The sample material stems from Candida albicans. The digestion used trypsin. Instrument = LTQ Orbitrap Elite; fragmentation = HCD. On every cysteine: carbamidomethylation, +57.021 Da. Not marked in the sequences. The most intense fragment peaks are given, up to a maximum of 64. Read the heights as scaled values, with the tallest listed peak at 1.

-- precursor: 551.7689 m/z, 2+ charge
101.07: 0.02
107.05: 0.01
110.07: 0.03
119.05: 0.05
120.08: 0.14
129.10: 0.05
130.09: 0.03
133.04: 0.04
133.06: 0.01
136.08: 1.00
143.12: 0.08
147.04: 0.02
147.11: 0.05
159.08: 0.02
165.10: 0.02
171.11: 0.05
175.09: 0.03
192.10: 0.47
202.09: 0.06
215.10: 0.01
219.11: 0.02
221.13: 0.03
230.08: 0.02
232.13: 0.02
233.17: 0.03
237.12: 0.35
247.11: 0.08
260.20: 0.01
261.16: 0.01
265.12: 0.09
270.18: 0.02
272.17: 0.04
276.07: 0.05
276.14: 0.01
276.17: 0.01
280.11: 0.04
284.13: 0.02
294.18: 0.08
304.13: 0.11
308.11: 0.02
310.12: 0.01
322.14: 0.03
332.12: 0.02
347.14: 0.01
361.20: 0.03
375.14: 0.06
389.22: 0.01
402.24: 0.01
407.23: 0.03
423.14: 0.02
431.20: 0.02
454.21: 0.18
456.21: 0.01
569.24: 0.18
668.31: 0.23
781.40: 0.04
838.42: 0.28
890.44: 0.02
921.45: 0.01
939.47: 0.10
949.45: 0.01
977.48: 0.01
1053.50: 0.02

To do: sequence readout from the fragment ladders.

For the precursor at m/z 551.7689 in charge state 2+, the neutral mass is 1101.523 Da.

y series read C-terminus first; origin at water plus a proton (19.018):
y1 147.11: +128.09 = K
y2 294.18: +147.07 = F
y3 454.21: +160.03 = C(+57.02)
y4 569.24: +115.03 = D
y5 668.31: +99.07 = V
y6 781.40: +113.09 = L/I
y7 838.42: +57.02 = G
y8 939.47: +101.05 = T
Whole peptide (MH+) minus the last y ion: 163.06 = Y

Stepping through the b ions from the N-terminus, beginning from a proton (1.007):
b2 265.12: +264.11 = maybe T + Y; order not shown
b3 322.14: +57.02 = G

The matched sequence, YTGIVDCFK, has a theoretical mass of 1101.516 Da. The steps do not tell L from I, so the letters chosen there are not shown by the ladders.

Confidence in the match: high
Fragment ions: 120.08: immonium F | 129.10: y1-18 | 130.09: y1-17 | 133.04: immonium C(cam) | 136.08: immonium Y | 143.12: int(GI-28) | 147.11: y1 | 159.08: int(TG) | 171.11: int(GI) | 215.10: int(VD) | 237.12: a2 | 247.11: b2-18 | 265.12: b2 | 270.18: int(GIV) | 276.07: int(DC) | 276.17: y2-18 | 280.11: int(CF-28) | 294.18: y2 | 304.13: b3-18 | 308.11: int(CF) | 322.14: b3 | 375.14: int(VDC) | 423.14: int(DCF) | 454.21: y3 | 569.24: y4 | 668.31: y5 | 781.40: y6 | 838.42: y7 | 921.45: y8-18 | 939.47: y8